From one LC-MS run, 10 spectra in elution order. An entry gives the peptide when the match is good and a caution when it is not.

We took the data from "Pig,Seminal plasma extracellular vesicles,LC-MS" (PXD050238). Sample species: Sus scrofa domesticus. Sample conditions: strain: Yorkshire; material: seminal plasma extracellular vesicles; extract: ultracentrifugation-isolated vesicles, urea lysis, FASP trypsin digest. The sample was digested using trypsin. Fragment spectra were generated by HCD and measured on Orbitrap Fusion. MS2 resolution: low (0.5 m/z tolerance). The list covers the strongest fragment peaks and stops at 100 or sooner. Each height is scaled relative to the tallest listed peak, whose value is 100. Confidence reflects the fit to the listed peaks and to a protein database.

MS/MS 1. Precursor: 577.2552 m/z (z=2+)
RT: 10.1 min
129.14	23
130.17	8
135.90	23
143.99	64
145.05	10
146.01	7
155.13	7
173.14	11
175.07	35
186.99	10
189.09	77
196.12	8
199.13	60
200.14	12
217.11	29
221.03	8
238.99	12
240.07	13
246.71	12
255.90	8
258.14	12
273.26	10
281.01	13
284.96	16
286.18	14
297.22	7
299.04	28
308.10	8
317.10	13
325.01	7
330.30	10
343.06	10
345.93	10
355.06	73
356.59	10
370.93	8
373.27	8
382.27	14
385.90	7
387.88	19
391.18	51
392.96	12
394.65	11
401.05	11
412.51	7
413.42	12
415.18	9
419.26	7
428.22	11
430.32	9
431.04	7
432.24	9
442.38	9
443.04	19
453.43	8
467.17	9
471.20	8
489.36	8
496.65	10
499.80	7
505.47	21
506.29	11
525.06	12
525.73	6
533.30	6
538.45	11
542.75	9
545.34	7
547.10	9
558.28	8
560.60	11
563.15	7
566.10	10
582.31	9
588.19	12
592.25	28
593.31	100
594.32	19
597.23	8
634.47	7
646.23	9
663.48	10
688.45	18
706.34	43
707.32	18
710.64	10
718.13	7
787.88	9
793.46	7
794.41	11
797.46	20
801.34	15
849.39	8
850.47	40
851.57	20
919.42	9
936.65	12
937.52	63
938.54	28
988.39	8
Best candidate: DTSGSISN(deam)TDR (high)
PTMs: deamidation on N8
Neutral mass: 1152.496 Da
Peak annotations:
ion	m/z
y5	593.31
a2	189.09
y9	937.52
b2-H2O	199.13
y3	391.18
y6	706.34
y8	850.47
y1	175.07
b2	217.11
y9 13C	938.54
y8 13C	851.57
y5 13C	594.32
y6 13C	707.32
y4	506.29
b4-H2O	343.06
y9-H2O	919.42
y3-H2O	373.27
y5(2+)	297.22
y7	793.46
a6	533.30

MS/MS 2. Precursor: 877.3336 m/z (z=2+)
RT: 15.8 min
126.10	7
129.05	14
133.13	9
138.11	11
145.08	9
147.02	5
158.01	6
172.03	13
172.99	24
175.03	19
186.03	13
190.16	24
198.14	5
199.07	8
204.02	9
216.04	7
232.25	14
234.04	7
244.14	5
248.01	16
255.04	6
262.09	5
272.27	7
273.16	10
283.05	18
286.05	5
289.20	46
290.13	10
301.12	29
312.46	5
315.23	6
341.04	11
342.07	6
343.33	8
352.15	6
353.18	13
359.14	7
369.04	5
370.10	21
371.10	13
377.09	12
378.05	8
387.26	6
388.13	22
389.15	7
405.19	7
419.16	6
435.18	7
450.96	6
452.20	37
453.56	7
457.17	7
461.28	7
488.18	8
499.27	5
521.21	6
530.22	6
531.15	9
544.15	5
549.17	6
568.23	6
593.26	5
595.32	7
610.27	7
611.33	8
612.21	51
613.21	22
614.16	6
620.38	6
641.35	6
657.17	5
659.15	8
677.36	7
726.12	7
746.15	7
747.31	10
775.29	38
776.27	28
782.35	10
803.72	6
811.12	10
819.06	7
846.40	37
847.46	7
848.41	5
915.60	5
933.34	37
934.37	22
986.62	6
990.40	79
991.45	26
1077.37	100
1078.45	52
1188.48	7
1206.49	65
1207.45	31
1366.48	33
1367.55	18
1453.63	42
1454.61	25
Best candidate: N(deam)GQSC(cam)ESGSAYC(cam)YGGR (fairly high)
PTMs: deamidation on N1, carbamidomethylation on C5 and carbamidomethylation on C12
Neutral mass: 1752.653 Da
Peak annotations:
ion	m/z
y10	1077.37
y9	990.40
y11	1206.49
y10 13C	1078.45
y5	612.21
y3	289.20
y13	1453.63
y6	775.29
y7	846.40
y8	933.34
y4	452.20
y12	1366.48
y11 13C	1207.45
b3	301.12
y9 13C	991.45
y13 13C	1454.61
b2	172.99
b4	388.13
y5 13C	613.21
y8 13C	934.37
b4-H2O	370.10
y1	175.03
b3-H2O	283.05
y12 13C	1367.55
y2	232.25
y14-H2O(2+)	782.35
a3	273.16
b7-NH3	747.31
a2	145.08
b5-NH3	531.15
b6-H2O	659.15
b4 13C	389.15
y4-NH3	435.18
b7-H2O	746.15
y7 13C	847.46
y11-H2O	1188.48
y1-NH3	158.01

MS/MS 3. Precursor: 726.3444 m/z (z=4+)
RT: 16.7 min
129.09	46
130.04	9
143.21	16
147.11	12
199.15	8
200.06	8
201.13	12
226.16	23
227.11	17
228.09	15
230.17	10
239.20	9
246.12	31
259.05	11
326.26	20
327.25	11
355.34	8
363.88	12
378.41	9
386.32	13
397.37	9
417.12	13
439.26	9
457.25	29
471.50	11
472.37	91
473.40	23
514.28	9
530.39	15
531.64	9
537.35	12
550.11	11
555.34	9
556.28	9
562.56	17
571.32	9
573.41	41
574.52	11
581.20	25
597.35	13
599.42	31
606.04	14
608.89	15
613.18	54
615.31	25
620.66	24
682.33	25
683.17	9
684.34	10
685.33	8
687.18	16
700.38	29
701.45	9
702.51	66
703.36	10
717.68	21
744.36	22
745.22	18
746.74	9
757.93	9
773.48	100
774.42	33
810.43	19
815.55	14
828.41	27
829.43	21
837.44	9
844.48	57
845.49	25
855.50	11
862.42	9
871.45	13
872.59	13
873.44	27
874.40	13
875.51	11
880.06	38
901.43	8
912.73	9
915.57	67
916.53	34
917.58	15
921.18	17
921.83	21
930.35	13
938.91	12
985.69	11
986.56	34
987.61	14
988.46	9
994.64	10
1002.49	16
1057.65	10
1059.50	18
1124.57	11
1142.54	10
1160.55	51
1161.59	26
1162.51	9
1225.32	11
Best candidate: KAEGAGTEEEGTPKEN(deam)ETQAAAETPEVK (fairly high)
PTMs: deamidation on N16
Neutral mass: 2901.348 Da
Peak annotations:
ion	m/z
y7	773.48
y4	472.37
y9	915.57
y6	702.51
y8	844.48
b12	1160.55
y1-H2O	129.09
y5	573.41
b17(2+)	880.06
y9 13C	916.53
y7 13C	774.42
y2	246.12
b5	457.25
b9	873.44
b12 13C	1161.59
b7	615.31
y8 13C	845.49
y4 13C	473.40
b8	744.36
b11	1059.50
b10	1002.49
b11(2+)	530.39
b16(2+)	815.55
b18(2+)	930.35
b4	386.32
b9 13C	874.40
b7-H2O	597.35
y1	147.11
y5 13C	574.52
b12-H2O	1142.54
y6 13C	703.36
b19(2+)	994.64
b6	514.28
b5-H2O	439.26
b15(2+)	757.93
y5-H2O	555.34

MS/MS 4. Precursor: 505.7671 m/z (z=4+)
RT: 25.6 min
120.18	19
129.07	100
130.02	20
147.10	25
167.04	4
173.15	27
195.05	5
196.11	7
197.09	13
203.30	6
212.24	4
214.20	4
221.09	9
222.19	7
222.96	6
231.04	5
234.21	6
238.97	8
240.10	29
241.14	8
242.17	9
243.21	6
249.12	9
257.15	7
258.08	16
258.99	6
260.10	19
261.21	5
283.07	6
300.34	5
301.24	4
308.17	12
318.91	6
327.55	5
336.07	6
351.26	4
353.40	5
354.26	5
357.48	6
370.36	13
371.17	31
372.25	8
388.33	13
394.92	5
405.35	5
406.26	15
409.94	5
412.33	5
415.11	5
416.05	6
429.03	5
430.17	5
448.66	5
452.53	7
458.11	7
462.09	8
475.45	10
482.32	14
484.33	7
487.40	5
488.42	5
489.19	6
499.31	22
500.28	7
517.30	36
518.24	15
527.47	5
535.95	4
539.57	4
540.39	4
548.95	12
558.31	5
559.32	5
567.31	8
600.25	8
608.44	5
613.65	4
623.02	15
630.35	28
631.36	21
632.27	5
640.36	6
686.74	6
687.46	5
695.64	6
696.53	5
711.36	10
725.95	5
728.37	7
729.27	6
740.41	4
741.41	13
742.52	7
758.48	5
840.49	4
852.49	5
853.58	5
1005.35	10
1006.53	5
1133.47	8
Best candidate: KKPSDDGKEFEQIEQLK as its M+1 isotope (high)
PTMs: none
Neutral mass: 2019.039 Da (M+1 peak)
Peak annotations:
ion	m/z
y1-H2O or b2(2+)	129.07
y4	517.30
y3-NH3	371.17
b2-NH3	240.10
y5	630.35
y1	147.10
y4-H2O	499.31
y2	260.10
y4 13C	518.24
y6-NH3	741.41
y3	388.33
b7-NH3	711.36
b4(2+)	221.09
y2-H2O	242.17
y3-NH3 13C	372.25
b7	728.37
y6-NH3 13C	742.52
b2	257.15
y6	758.48
y6-H2O	740.41

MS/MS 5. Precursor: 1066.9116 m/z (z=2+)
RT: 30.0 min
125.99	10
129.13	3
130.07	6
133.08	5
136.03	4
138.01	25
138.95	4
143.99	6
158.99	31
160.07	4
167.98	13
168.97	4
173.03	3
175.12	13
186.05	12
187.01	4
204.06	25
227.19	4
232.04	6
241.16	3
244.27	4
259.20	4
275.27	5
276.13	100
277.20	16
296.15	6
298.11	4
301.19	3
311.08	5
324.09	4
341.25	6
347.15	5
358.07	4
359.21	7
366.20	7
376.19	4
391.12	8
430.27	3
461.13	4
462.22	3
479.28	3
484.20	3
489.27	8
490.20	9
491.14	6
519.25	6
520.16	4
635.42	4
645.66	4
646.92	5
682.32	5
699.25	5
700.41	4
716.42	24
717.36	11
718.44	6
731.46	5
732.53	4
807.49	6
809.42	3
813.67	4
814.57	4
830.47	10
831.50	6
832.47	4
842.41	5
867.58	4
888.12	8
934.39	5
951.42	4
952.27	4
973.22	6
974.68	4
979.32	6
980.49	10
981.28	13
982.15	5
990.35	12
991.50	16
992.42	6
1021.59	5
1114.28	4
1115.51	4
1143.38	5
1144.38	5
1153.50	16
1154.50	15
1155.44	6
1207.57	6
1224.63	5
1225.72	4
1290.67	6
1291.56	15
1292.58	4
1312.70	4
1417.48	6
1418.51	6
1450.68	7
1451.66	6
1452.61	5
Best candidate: GDWC(cam)YC(cam)HYC(cam)NPEVDTR as its M+1 isotope (high)
PTMs: carbamidomethylation on C4, carbamidomethylation on C6 and carbamidomethylation on C9
Neutral mass: 2131.809 Da (M+1 peak)
Peak annotations:
ion	m/z
y2	276.13
W immonium	158.99
y6	716.42
y9	1153.50
y1	175.12
y8	990.35
y6 13C	717.36
y14(2+)	980.49
y7	830.47
y4	490.20
y3	391.12
y11	1450.68
b3	359.21
y11 13C	1451.66
y10	1290.67
b3-H2O	341.25
b4	519.25
b7	979.32
y7 13C	831.50
b5	682.32
b6	842.41
a7	951.42
Y immonium	136.03
y2-NH3	259.20
b2	173.03

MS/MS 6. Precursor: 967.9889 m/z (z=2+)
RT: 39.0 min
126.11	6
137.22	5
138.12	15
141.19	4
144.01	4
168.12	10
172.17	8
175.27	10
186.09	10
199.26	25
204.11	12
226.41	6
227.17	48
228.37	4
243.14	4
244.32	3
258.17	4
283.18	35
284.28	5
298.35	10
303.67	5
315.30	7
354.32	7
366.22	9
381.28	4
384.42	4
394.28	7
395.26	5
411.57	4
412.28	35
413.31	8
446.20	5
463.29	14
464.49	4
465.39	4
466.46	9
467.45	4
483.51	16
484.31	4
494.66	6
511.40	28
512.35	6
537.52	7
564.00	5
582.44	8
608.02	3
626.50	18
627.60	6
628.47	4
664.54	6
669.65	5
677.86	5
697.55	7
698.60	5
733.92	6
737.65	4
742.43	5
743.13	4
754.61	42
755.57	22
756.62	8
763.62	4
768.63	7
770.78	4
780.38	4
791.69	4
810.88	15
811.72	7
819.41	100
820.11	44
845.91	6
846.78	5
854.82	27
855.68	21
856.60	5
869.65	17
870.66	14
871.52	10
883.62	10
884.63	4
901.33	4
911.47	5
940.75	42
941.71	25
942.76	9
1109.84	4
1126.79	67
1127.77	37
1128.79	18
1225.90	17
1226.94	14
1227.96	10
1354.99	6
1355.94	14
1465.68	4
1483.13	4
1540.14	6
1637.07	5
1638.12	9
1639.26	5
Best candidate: LLAPGQEVWADKYC(cam)QR as its M+1 isotope (medium); or LLAPGQ(deam)EVWADKYC(cam)QR (very low)
Neutral mass: 1933.963 Da (M+1 peak)
Peak annotations for the first candidate:
ion	m/z
y8	1126.79
b2	227.17
y7	940.75
y5	754.61
y8 13C	1127.77
y14(2+)	854.82
y7 13C	941.71
a2	199.26
y5 13C	755.57
y4	626.50
y6	869.65
y9	1225.90
y9 13C	1226.94
y3	463.29
b3	298.35
y1	175.27
y4 13C	627.60
y10	1354.99
y13	1637.07
y8(2+)	564.00
y8-NH3	1109.84
y12(2+)	770.78
y3 13C	464.49
y5-NH3	737.65
b8-NH3	791.69

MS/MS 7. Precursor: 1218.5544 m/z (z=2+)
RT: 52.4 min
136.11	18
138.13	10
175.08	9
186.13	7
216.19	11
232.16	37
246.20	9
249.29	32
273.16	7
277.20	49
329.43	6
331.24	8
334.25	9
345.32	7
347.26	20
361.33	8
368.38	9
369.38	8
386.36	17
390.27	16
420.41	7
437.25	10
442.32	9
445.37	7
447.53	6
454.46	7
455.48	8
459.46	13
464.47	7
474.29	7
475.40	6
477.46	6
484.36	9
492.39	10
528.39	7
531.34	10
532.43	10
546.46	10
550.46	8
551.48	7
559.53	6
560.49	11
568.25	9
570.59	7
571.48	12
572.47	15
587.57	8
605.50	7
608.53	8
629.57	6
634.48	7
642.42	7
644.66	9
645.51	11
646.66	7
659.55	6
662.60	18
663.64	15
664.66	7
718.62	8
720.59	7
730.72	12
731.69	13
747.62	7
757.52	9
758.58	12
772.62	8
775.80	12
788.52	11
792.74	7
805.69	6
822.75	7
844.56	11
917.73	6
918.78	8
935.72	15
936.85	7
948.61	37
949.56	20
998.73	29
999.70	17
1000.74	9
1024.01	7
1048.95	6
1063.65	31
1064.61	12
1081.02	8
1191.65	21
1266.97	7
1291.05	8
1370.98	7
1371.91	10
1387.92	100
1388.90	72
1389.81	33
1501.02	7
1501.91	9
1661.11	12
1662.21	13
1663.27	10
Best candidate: YLLSQGIC(cam)IPVQDC(cam)GC(cam)SHDGR as its M+1 isotope (high)
PTMs: carbamidomethylation on C8, carbamidomethylation on C14 and carbamidomethylation on C16
Neutral mass: 2435.094 Da (M+1 peak)
Peak annotations:
ion	m/z
y12	1387.92
y12 13C	1388.90
b2	277.20
y8	948.61
y2	232.16
a2	249.29
y9	1063.65
y10	1191.65
y3	347.26
y8 13C	949.56
b6	662.60
b3	390.27
b8	935.72
b4-H2O	459.46
y6	731.69
y14 13C	1662.21
b7	775.80
y5	571.48
y9 13C	1064.61
y14	1661.11
b7-NH3	758.58
y7	788.52
b6-NH3	645.51
b6-H2O	644.66
y4	484.36
b7-H2O	757.52
b8-NH3	918.78
b5-H2O	587.57
y13	1501.02
b5	605.50
a7	747.62
b8 13C	936.85
a6	634.48
b9	1048.95
y3-H2O	329.43
b8-H2O	917.73
b4	477.46

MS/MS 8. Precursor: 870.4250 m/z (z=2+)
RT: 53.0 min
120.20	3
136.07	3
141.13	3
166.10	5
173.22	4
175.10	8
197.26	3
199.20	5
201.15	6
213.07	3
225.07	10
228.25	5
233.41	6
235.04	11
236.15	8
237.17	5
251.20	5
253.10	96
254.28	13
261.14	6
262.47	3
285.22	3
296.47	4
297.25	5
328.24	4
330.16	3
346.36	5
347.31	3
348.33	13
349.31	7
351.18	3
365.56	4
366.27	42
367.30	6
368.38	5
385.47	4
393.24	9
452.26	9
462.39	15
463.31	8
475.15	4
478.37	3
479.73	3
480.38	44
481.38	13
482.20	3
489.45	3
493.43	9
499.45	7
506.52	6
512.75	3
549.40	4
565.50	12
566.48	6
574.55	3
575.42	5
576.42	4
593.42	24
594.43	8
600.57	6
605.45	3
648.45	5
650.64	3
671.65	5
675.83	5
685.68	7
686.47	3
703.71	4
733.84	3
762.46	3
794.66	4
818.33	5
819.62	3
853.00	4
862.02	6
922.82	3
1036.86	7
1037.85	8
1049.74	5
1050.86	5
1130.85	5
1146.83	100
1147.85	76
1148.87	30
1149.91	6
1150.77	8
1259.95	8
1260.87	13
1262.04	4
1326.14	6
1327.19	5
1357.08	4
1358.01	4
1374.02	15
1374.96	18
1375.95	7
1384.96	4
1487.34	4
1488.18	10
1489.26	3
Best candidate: DHINLPGFC(cam)GENPLR as its M+1 isotope (high)
PTMs: carbamidomethylation on C9
Neutral mass: 1738.835 Da (M+1 peak)
Peak annotations:
ion	m/z
y10	1146.83
b2	253.10
y10 13C	1147.85
b4	480.38
b3	366.27
b5	593.42
y12	1374.02
b4-H2O	462.39
b3-H2O	348.33
a5	565.50
b2-H2O	235.04
a2	225.07
a4	452.26
b5 13C	594.43
y4	499.45
y6	685.68
y9	1049.74
b5-H2O	575.42
y3	385.47
F immonium	120.20

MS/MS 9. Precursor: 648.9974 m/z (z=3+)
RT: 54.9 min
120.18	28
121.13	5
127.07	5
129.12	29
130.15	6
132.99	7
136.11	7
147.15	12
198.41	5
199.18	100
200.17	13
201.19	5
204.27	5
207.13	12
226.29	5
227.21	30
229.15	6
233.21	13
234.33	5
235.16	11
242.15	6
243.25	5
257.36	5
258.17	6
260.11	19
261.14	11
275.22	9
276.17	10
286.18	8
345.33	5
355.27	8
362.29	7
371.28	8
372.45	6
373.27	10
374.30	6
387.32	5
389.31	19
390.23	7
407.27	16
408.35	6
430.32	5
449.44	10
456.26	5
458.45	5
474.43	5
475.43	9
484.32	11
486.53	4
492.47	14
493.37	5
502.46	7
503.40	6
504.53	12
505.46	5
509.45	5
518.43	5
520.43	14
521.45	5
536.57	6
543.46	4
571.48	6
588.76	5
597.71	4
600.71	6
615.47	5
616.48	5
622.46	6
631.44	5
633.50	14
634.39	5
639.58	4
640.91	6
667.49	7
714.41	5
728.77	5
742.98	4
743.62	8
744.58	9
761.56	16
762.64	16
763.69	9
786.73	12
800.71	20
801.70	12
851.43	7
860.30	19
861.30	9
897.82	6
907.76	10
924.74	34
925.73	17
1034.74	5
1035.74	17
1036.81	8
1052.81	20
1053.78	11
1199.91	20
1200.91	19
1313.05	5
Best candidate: IIFSGN(deam)LFQYQEDNKK (low); or IIFSGNLFQ(deam)YQEDNKK (very low); or IIFSGNLFQYQEDN(deam)KK (very low); or IIFSGNLFQYQ(deam)EDNKK (very low)
Neutral mass: 1943.970 Da
Peak annotations for the first candidate:
ion	m/z
a2	199.18
y7	924.74
b2	227.21
F immonium	120.18
y8	1052.81
y9	1199.91
y9 13C	1200.91
y14(2+)	860.30
y3	389.31
y7 13C	925.73
y6	761.56
y5 or b6	633.50
y4	504.53
y1	147.15
y13(2+)	786.73
y8 13C	1053.78
y15-H2O(2+) or y7-NH3	907.76
y6-NH3	744.58
y2	275.22
Y immonium	136.11
y3 13C	390.23
b5	518.43
y2-H2O	257.36
y4 13C	505.46
y12(2+)	742.98
y4-H2O	486.53

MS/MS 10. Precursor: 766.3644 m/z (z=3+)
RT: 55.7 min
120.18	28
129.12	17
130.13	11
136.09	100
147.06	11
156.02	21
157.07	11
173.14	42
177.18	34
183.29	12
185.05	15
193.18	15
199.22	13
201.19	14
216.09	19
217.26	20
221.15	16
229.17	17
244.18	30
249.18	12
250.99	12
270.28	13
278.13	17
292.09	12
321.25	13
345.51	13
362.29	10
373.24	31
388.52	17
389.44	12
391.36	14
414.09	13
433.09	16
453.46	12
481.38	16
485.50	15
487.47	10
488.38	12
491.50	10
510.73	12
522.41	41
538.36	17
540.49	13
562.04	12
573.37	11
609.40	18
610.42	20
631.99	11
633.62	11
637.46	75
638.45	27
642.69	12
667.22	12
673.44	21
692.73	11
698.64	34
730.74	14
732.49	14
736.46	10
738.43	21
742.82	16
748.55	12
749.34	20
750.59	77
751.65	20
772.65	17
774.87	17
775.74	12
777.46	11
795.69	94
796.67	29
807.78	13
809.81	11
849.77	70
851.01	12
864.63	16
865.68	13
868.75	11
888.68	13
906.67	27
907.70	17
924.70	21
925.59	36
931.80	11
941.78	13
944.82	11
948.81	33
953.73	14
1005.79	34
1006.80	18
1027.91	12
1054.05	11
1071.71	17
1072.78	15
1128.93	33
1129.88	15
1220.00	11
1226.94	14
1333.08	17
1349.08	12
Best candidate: DLDHGVLVVGYGFEGTDSNSSK as its M+1 isotope (high)
PTMs: none
Neutral mass: 2296.071 Da (M+1 peak)
Peak annotations:
ion	m/z
Y immonium	136.09
y8	795.69
b7	750.59
y6 or b6	637.46
b8	849.77
y5	522.41
b10	1005.79
b9	948.81
y11	1128.93
y8 13C	796.67
F immonium	120.18
y7	738.43
y9	924.70
b10 13C	1006.80
y10	1071.71
b5	538.36
b4	481.38
y11 13C	1129.88
y3	321.25
b18(2+)	931.80